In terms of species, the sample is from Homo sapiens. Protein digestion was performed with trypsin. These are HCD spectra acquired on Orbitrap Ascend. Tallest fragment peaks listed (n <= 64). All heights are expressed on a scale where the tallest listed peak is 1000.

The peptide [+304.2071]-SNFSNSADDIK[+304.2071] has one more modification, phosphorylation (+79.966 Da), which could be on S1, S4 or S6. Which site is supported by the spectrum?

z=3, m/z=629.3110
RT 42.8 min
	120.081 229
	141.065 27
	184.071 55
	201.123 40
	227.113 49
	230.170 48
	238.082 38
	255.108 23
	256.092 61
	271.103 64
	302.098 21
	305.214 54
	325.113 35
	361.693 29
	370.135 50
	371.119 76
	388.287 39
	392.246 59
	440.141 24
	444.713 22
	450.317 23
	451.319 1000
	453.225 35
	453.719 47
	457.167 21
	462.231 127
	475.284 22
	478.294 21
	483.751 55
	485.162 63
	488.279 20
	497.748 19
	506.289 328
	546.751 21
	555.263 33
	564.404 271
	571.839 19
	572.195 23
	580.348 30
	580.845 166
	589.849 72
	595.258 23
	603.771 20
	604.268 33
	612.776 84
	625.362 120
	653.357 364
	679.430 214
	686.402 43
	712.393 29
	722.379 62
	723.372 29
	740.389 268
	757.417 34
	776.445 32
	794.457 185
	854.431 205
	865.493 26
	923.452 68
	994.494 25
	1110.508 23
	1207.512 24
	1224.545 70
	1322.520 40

b4 at 740.389 and b5 at 854.431: consistent with S6, not with S4. Take b2 at 506.289, b3 at 653.357 and b4 at 740.389: this evidence fits S6 and not S1. Assigned site S6: [+304.2071]-SNFSNS[+79.9663]ADDIK[+304.2071].

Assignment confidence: 98%
What each peak is: imm F 120.08, internal-ADD 302.10, tag ion 305.21, b1 392.25, y1 451.32, a2 478.29, b2-H2O 488.28, b2 506.29, y2 564.40, a3 625.36, b3 653.36, y3 679.43, a4 712.39, b4-H2O 722.38, b4 740.39, y4-H2O 776.45, y4 794.46, b5 854.43, y5 865.49, b6-H3PO4 923.45, b7-H3PO4 994.49, b9-H3PO4 1224.55, b9 1322.52